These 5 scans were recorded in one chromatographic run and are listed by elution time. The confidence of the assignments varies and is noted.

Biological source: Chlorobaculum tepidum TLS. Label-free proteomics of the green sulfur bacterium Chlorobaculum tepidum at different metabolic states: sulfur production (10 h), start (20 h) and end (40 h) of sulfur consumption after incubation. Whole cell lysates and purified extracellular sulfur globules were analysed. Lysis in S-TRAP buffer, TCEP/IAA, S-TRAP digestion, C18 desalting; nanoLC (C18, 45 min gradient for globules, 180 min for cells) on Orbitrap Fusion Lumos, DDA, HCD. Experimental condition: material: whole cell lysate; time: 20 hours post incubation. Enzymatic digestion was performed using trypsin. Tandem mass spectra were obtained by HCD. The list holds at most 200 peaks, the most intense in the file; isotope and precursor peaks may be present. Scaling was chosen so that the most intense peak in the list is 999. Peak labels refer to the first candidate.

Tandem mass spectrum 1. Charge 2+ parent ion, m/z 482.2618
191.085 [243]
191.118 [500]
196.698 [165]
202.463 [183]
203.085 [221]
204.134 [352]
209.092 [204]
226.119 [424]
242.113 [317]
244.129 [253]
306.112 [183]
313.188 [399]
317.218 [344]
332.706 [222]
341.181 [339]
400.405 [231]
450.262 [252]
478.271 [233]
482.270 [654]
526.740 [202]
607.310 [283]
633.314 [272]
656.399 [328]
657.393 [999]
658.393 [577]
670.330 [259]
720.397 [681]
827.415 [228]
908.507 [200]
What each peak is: 226.119 b2-H2O, 244.129 b2, 450.262 precursor-CH4SO(2+), 478.271 y4, 607.310 y5, 656.399 y6-CH4SO, 720.397 y6
Interpretation: DKLEM(+15.99)LAK
Probability: 0.90
Other possibilities: nothing close

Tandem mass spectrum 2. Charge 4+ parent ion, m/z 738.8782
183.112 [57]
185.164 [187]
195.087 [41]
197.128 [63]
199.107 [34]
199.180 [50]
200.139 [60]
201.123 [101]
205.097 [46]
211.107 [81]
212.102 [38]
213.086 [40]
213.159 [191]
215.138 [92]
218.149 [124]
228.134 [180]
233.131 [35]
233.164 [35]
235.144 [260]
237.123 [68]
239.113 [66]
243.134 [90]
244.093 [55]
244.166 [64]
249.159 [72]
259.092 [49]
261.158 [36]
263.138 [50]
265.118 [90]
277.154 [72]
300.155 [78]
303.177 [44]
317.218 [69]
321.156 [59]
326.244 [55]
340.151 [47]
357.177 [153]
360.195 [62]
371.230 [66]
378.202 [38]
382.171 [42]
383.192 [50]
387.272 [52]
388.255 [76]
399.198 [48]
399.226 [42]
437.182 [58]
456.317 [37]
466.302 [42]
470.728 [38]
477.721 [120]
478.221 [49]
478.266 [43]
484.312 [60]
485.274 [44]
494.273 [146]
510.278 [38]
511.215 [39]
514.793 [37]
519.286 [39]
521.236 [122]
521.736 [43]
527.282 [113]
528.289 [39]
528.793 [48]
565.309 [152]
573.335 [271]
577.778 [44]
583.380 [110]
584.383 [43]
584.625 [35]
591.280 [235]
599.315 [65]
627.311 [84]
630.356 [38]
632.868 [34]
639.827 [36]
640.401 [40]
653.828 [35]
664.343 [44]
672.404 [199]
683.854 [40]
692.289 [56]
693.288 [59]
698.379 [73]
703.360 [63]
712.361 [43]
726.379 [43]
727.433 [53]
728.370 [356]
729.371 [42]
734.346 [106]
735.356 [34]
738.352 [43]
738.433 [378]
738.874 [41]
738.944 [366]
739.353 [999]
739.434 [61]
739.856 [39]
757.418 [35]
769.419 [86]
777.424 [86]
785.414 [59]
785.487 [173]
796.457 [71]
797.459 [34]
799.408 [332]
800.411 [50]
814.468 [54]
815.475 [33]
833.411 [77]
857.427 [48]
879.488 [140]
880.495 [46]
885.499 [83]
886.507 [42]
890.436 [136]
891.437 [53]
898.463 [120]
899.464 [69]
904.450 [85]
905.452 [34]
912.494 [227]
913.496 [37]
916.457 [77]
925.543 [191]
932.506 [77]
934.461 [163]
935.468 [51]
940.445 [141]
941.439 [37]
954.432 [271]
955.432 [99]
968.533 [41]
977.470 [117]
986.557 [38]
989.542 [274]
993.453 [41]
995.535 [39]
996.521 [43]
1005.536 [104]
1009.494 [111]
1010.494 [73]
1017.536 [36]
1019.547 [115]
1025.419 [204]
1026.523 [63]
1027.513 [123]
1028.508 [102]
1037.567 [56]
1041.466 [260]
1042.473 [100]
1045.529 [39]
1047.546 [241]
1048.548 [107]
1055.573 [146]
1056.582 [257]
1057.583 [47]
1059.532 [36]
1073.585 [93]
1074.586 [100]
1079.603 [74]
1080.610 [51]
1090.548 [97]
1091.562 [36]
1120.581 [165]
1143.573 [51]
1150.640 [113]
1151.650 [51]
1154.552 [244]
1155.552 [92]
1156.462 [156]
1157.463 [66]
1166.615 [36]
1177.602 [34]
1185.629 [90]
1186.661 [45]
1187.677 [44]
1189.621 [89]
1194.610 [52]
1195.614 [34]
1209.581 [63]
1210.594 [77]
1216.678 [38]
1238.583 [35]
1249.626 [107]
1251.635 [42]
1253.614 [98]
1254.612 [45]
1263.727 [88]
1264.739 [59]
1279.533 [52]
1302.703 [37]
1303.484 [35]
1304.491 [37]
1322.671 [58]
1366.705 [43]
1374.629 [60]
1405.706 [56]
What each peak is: 235.144 a2, 263.138 b2, 326.244 int LVI, 378.202 int TYL, 477.721 y8(2+), 478.221 y8(2+) isotope, 521.236 y9(2+), 521.736 y9(2+) isotope, 527.282 y5-CH4SO, 528.289 y5-CH4SO isotope, 577.778 y10(2+), 591.280 y5, 627.311 y11(2+), 664.343 y6-CH4SO, 683.854 y12(2+), 703.360 b13-H2O(2+), 712.361 b13(2+), 738.874 precursor(4+), 833.411 b7, 890.436 y8-CH4SO, 891.437 y8-CH4SO isotope, 916.457 b8-H2O, 934.461 b8, 935.468 b8 isotope, 954.432 y8, 955.432 y8 isotope, 977.470 y9-CH4SO, 1019.547 a9, 1041.466 y9, 1042.473 y9 isotope, 1047.546 b9, 1048.548 b9 isotope, 1090.548 y10-CH4SO, 1154.552 y10, 1155.552 y10 isotope, 1166.615 a10, 1189.621 y11-CH4SO, 1194.610 b10, 1195.614 b10 isotope, 1251.635 b11, 1253.614 y11, 1254.612 y11 isotope, 1302.703 y12-CH4SO, 1322.671 b12, 1366.705 y12, 1405.706 b13-H2O
Interpretation: VYTTRPDTLFGATYLVISPEHPM(+15.99)AEK
Probability: 0.85
Other possibilities: nothing close

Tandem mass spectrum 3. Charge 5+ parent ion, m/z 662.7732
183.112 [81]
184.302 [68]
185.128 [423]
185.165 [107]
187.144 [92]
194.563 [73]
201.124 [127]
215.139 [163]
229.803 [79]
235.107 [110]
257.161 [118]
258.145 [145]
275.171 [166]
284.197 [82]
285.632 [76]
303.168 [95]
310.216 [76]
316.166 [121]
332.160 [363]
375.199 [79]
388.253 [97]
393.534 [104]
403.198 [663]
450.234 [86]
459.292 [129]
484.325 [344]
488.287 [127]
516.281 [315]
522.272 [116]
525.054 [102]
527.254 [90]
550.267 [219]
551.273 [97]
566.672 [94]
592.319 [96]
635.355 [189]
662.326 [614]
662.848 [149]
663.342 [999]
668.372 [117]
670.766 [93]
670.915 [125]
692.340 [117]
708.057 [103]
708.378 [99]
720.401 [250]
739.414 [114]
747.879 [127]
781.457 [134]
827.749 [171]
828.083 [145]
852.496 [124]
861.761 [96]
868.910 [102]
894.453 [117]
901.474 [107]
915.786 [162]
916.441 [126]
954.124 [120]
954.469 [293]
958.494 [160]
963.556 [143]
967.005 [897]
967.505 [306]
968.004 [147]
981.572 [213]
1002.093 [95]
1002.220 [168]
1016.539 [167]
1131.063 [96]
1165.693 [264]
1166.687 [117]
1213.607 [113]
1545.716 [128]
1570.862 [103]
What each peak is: 185.128 b2, 257.161 y2-H2O, 258.145 y2-NH3, 275.171 y2, 388.253 y3, 459.292 y4, 720.401 y7, 852.496 b8, 958.494 y17-NH3(2+), 967.005 y17(2+), 967.505 y17(2+) isotope, 968.004 y17(2+) 2nd isotope, 1016.539 y18(2+), 1165.693 b11, 1166.687 b11 isotope
Interpretation: IALSVRPDLVTLVPEKREELTTEGGFAIQK
Probability: 0.90
Other possibilities: nothing close

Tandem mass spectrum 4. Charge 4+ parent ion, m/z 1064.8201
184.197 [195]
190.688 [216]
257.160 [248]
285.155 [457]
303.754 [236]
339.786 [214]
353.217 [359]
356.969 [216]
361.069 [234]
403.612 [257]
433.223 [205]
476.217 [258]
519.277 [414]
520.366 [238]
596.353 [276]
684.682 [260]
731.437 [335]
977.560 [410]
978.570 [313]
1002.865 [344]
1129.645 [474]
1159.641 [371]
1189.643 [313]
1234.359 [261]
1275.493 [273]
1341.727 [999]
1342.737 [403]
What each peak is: 257.160 a3, 285.155 b3, 519.277 y5, 731.437 y7, 1129.645 y11, 1159.641 y22(2+), 1341.727 y13, 1342.737 y13 isotope
Interpretation: GNLLALTLGYSHM(+15.99)IYFQPPAEIKIEVPDPTTVLVSGIDK
Probability: 0.60
Other possibilities: nothing close

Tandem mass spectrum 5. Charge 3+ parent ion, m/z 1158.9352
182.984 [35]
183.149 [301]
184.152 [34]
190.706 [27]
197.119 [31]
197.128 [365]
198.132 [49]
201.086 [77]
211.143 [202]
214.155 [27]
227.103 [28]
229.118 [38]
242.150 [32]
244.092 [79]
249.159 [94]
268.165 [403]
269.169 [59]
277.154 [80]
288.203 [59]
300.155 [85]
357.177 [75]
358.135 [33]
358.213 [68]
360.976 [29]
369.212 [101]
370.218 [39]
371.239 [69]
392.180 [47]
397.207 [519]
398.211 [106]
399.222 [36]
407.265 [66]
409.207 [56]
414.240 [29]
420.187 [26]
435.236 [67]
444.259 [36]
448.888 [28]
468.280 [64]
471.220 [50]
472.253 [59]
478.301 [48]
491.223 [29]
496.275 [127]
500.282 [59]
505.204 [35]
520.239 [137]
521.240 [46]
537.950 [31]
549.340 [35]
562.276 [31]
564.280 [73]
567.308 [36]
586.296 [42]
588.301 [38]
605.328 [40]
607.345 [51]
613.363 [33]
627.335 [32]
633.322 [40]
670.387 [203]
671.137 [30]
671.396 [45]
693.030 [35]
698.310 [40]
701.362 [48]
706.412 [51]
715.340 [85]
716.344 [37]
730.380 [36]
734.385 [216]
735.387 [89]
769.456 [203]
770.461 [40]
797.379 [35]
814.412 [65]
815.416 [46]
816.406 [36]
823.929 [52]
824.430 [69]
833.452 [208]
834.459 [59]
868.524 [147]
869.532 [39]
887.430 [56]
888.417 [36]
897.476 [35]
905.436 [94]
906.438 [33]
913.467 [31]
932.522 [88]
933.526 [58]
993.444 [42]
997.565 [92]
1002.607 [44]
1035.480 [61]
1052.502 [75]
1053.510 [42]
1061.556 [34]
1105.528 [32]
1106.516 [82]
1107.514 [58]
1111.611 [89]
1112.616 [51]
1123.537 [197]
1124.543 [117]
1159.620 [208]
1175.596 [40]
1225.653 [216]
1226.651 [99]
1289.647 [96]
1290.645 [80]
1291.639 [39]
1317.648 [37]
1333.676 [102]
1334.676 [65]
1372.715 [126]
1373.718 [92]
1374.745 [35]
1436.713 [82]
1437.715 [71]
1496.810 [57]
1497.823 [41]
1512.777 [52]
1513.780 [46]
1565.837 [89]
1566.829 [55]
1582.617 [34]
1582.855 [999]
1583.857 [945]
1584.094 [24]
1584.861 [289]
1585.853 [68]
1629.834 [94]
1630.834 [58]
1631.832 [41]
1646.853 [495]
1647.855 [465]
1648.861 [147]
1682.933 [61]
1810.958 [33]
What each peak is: 183.149 int PI-CO, 184.152 int PI-CO isotope, 197.128 int PV, 198.132 int PV isotope, 201.086 int AE, 211.143 int PI, 214.155 int QI-CO, 229.118 int ID, 242.150 int QI, 244.092 int DQ, 249.159 a2, 268.165 int PVA, 269.169 int PVA isotope, 277.154 b2, 288.203 y2, 300.155 int VAE, 357.177 int IDQ, 358.135 int NNE, 358.213 int PLF, 371.239 y3-CH4SO, 392.180 b3, 397.207 int PVAE, 398.211 int PVAE isotope, 399.222 int VAEV, 407.265 int PIPV, 420.187 int NSAF, 435.236 y3, 471.220 int DQIN, 472.253 int PLFN, 478.301 int PIPVA, 496.275 int PVAEV, 500.282 y4-CH4SO, 505.204 int FNNE, 520.239 b4, 521.240 b4 isotope, 564.280 y4, 586.296 int PLFNN, 588.301 y10(2+), 605.328 a5, 607.345 int PIPVAE, 613.363 y5-CH4SO, 633.322 b5, 670.387 y6-CH4SO, 671.396 y6-CH4SO isotope, 715.340 int PLFNNE, 716.344 int PLFNNE isotope, 734.385 y6, 735.387 y6 isotope, 769.456 y7-CH4SO, 770.461 y7-CH4SO isotope, 823.929 y14(2+), 824.430 y14(2+) isotope, 833.452 y7, 834.459 y7 isotope, 868.524 y8-CH4SO, 869.532 y8-CH4SO isotope, 887.430 b8-H2O, 905.436 b8, 906.438 b8 isotope, 932.522 y8, 933.526 y8 isotope, 997.565 y9-CH4SO, 1035.480 b9-NH3, 1052.502 b9, 1053.510 b9 isotope, 1061.556 y9, 1105.528 b10-H2O, 1106.516 b10-NH3, 1107.514 b10-NH3 isotope, 1111.611 y10-CH4SO, 1112.616 y10-CH4SO isotope, 1123.537 b10, 1124.543 b10 isotope, 1175.596 y10, 1225.653 y11-CH4SO, 1226.651 y11-CH4SO isotope, 1289.647 y11, 1290.645 y11 isotope, 1291.639 y11 2nd isotope, 1333.676 b12, 1334.676 b12 isotope, 1372.715 y12-CH4SO, 1373.718 y12-CH4SO isotope, 1436.713 y12, 1437.715 y12 isotope, 1512.777 b14-NH3, 1513.780 b14-NH3 isotope, 1582.855 y14-CH4SO, 1583.857 y14-CH4SO isotope, 1584.861 y14-CH4SO 2nd isotope, 1585.853 y14-CH4SO 3rd isotope, 1629.834 y14-NH3, 1630.834 y14-NH3 isotope, 1631.832 y14-NH3 2nd isotope, 1646.853 y14, 1647.855 y14 isotope, 1648.861 y14 2nd isotope, 1810.958 y16-CH4SO
Interpretation: YIDQINSAFAPIPVAEVPLFNNEVVGLEM(+15.99)LR
Probability: 0.99
Other possibilities: nothing close